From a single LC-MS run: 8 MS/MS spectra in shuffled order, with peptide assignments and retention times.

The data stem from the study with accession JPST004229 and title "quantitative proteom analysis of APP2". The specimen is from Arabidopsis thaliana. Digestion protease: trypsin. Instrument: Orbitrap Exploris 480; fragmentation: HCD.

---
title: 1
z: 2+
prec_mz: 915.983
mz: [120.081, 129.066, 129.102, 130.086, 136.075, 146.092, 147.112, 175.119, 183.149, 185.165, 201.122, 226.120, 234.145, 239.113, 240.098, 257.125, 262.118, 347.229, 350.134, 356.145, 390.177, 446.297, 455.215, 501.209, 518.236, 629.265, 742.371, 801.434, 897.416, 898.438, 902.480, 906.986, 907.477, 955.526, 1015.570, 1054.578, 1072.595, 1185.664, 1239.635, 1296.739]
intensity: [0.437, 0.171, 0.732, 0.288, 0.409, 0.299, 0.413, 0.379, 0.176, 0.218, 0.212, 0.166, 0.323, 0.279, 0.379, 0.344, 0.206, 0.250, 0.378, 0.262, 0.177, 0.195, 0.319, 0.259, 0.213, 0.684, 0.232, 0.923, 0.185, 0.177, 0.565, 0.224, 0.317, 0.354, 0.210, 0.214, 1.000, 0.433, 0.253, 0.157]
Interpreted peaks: 147.112 [y1], 234.145 [y2], 347.229 [y3], 446.297 [y4], 801.434 [y7], 902.480 [y8], 1015.570 [y9], 1072.595 [y10], 1185.664 [y11], 257.125 [b2], 518.236 [b4], 129.102 [y1-18], 130.086 [y1-17], 1054.578 [y10-18], 239.113 [b2-18], 240.098 [b2-17], 501.209 [b4-17], 629.265 [b5-17], 906.986 [parent-18^2+], 907.477 [parent-17^2+], 201.122 [int(IS)], 262.118 [int(FN)], 356.145 [int(PEE)], 390.177 [int(QFN)], 455.215 [int(PEEV)], 120.081 [imm. F]
Top candidate: QQFNQIGLTPEEVISK 99%
RT: 47.2 min

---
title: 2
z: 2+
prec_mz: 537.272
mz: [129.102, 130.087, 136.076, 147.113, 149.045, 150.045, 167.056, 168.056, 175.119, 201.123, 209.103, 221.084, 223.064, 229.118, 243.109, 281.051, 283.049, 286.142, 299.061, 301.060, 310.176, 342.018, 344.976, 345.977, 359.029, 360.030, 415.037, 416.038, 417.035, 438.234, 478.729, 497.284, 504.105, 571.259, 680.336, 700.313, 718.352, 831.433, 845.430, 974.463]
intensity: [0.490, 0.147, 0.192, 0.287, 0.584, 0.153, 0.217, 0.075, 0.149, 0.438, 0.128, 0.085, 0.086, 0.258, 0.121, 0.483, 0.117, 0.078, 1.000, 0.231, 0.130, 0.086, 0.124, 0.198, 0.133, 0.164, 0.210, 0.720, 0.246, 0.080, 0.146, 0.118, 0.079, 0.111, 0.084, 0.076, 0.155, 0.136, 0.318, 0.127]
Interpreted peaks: 147.113 [y1], 438.234 [y3], 845.430 [y7], 974.463 [y8], 229.118 [b2], 286.142 [b3], 129.102 [y1-18], 130.087 [y1-17], 478.729 [y8-18^2+], 201.123 [a2], 136.076 [imm. Y]
Top candidate: VEGVNHYQK 98%
RT: 6.3 min

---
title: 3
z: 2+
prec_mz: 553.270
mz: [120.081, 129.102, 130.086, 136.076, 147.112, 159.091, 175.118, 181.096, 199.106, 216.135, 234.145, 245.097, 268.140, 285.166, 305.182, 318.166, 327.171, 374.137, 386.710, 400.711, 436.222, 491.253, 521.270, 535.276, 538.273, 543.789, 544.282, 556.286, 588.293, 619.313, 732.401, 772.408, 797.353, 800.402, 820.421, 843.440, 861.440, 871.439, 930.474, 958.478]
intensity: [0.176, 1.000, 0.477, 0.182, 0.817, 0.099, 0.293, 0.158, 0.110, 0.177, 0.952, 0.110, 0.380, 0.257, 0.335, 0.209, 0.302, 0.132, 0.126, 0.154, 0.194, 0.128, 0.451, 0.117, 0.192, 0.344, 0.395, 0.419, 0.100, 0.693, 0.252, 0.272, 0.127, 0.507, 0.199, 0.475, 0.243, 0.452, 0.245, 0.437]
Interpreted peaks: 175.118 [y1], 491.253 [y4], 619.313 [y6], 732.401 [y7], 861.440 [y8], 958.478 [y9], 245.097 [b2], 374.137 [b3], 285.166 [y2-18], 544.282 [y5-18], 843.440 [y8-18], 181.096 [b2-64], 521.270 [parent-64^2+]
Top candidate: M(+15.99)PEIGATSQR 99%
RT: 14.8 min

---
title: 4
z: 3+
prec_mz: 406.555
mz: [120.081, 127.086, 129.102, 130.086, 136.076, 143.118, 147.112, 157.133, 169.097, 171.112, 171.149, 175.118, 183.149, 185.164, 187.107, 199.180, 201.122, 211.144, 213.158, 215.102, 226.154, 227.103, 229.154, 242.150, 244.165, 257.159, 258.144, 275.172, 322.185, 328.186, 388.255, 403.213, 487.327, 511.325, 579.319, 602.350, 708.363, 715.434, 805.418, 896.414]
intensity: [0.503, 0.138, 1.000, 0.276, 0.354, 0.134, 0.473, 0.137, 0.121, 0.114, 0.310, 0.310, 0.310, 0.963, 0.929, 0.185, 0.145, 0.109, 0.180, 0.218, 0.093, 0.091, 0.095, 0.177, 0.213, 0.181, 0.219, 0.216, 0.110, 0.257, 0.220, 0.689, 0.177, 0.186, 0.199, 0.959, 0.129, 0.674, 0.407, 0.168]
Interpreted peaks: 175.118 [y1], 322.185 [y2], 579.319 [y4], 708.363 [y5], 805.418 [y6], 403.213 [y6^2+], 215.102 [b2], 187.107 [a2], 120.081 [imm. F]
Top candidate: DVVVPEKEFR 99%
RT: 30.9 min

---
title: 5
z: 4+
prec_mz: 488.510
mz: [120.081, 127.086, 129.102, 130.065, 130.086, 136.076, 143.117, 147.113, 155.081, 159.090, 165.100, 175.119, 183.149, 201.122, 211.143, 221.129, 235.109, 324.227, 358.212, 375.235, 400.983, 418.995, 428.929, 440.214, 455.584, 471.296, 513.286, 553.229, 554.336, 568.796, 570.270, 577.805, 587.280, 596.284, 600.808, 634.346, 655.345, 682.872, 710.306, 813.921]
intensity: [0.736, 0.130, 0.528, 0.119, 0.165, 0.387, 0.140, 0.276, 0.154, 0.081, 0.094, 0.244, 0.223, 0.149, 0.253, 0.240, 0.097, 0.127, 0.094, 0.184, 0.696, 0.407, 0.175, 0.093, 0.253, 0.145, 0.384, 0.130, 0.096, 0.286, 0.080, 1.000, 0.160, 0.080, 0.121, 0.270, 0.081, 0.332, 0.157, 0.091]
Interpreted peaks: 175.119 [y1], 165.100 [y3^2+], 554.336 [y5], 513.286 [y8^2+], 577.805 [y9^2+], 634.346 [y10^2+], 682.872 [y11^2+], 455.584 [y11^3+], 813.921 [y13^2+], 440.214 [b4], 587.280 [b5], 568.796 [y9-18^2+], 127.086 [int(PG-28)], 155.081 [int(PG)], 183.149 [int(PL-28)], 211.143 [int(PL)], 358.212 [int(FPI)], 120.081 [imm. F], 159.090 [imm. W]
Top candidate: NPLDFPIEWERPKPGR 99%
RT: 46.5 min

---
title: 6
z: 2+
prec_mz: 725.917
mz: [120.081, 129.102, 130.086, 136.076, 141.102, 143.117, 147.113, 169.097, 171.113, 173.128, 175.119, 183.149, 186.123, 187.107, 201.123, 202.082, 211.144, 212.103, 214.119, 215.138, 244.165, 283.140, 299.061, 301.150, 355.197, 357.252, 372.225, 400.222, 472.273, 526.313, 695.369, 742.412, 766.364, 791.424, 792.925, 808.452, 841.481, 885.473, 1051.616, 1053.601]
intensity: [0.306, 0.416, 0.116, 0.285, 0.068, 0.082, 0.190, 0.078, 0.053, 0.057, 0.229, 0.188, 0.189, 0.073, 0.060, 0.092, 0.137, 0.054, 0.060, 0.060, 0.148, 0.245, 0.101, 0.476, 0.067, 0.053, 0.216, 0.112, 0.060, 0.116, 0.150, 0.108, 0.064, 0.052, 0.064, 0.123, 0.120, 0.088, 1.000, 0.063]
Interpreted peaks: 147.113 [y1], 244.165 [y2], 357.252 [y3], 472.273 [y4], 742.412 [y7], 841.481 [y8], 1051.616 [y10], 526.313 [y10^2+], 187.107 [b2], 301.150 [b3], 400.222 [b4], 129.102 [y1-18], 130.086 [y1-17], 169.097 [b2-18], 283.140 [b3-18], 372.225 [a4], 183.149 [int(PI-28)], 186.123 [int(NV-28)], 202.082 [int(SN)], 211.144 [int(PI)], 214.119 [int(NV)]
Top candidate: VSNVPIVNGVDLPK 99%
RT: 45.6 min

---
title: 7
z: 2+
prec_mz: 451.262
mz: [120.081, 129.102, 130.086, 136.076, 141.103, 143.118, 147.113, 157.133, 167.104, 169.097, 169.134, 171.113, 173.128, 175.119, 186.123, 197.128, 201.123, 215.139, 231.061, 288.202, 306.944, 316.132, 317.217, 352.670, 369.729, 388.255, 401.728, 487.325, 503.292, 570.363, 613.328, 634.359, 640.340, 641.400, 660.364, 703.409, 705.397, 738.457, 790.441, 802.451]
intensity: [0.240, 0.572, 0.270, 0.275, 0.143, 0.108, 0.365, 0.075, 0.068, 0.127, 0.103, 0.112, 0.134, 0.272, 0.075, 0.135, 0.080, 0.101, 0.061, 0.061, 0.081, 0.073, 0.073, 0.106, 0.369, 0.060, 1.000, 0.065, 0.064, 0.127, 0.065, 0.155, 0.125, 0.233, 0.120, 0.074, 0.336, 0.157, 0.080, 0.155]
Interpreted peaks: 147.113 [y1], 317.217 [y3], 388.255 [y4], 487.325 [y5], 634.359 [y6], 705.397 [y7], 802.451 [y8], 401.728 [y8^2+], 197.128 [b2], 129.102 [y1-18], 130.086 [y1-17], 570.363 [y6-64], 641.400 [y7-64], 369.729 [y8-64^2+], 169.134 [a2], 316.132 [int(PAM(+15.99))]
Top candidate: VPAM(+15.99)VAGLK 99%
RT: 25.0 min

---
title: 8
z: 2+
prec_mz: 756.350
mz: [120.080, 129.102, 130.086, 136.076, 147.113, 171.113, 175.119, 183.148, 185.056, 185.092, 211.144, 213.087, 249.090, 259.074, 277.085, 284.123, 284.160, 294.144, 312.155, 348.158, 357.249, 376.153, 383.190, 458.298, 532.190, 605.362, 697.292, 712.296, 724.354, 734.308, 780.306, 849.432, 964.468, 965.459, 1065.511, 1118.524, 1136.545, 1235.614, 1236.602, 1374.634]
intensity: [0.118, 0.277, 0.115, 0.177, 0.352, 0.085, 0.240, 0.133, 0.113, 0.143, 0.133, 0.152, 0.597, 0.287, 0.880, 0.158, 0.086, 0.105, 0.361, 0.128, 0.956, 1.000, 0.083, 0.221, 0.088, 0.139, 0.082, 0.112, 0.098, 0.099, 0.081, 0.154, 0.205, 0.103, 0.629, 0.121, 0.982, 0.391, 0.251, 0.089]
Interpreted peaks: 147.113 [y1], 357.249 [y3], 458.298 [y4], 605.362 [y5], 849.432 [y7], 964.468 [y8], 1065.511 [y9], 1136.545 [y10], 1235.614 [y11], 277.085 [b2], 376.153 [b3], 129.102 [y1-18], 130.086 [y1-17], 213.087 [b2-64], 259.074 [b2-18], 312.155 [b3-64], 383.190 [b4-64], 249.090 [a2], 348.158 [a3], 724.354 [parent-64^2+], 171.113 [int(VA)], 183.148 [int(PI-28)], 211.144 [int(PI)], 120.080 [imm. F]
Top candidate: M(+15.99)EVATDEDFTPIK 99%
RT: 37.4 min